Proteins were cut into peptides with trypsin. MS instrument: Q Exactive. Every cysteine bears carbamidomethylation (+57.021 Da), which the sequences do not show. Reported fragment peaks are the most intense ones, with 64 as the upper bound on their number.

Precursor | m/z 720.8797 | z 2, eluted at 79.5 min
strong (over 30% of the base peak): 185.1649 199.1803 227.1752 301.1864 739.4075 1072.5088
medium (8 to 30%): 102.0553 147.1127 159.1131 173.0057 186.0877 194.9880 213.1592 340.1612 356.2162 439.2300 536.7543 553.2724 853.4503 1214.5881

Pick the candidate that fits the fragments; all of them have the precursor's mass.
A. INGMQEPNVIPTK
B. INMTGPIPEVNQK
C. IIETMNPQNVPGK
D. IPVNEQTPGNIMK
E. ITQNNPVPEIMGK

Result: C, IIETMNPQNVPGK.

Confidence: very strong, 99%
Explained peaks: y3 at 301.1864, a2 at 199.1803, b2 at 227.1752, y7 at 739.4075, y8 at 853.4503, y11 at 1214.5881, y1 at 147.1127, int. PQNV at 439.2300, int. NPQ at 340.1612, b3 at 356.2162, imm(E) at 102.0553